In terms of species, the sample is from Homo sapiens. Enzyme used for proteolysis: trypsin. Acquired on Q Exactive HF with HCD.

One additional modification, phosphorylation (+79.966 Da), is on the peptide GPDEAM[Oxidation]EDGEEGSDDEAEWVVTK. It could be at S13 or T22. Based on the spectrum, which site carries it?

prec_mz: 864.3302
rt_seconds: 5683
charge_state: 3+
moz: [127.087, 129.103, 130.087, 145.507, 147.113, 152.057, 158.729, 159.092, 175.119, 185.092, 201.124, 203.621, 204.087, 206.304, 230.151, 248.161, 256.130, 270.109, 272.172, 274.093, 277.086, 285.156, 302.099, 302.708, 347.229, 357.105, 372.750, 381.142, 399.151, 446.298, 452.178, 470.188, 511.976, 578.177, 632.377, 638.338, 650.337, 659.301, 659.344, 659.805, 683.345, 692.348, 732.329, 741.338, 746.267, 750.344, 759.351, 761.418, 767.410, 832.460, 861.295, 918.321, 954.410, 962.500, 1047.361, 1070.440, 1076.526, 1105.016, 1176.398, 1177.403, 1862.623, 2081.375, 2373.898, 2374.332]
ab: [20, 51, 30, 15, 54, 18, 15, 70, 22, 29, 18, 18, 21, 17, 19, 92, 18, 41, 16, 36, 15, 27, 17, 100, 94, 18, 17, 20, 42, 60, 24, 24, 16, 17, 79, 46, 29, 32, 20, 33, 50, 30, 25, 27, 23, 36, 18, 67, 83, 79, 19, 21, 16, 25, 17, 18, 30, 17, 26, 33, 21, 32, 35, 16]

It is S13, and not T22, that fits y2 at 248.161, y3 at 347.229 and y5 at 632.377. S13 is the modified position, so the peptide reads GPDEAM[Oxidation]EDGEEGS[Phospho]DDEAEWVVTK.

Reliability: confident
Peak labels: y1 at 147.113; y2 at 248.161; y3 at 347.229; y4 at 446.298; y5 at 632.377; y6 at 761.418; y7 at 832.460; y9 at 1076.526; b3 at 270.109; b4 at 399.151; b5 at 470.188; b7 at 746.267; b8 at 861.295; b9 at 918.321; b10 at 1047.361; b11 at 1176.398; y1-H2O at 129.103; y1-NH3 at 130.087; y2-H2O at 230.151; y12-H3PO4++ at 659.301; b4-H2O at 381.142; b5-H2O at 452.178; a2 at 127.087; internal-VT at 201.124; internal-M[Oxidation]E at 277.086; internal-EDG at 302.099; imm(W) at 159.092; y12-H3PO4++ isotope at 659.805; b11 isotope at 1177.403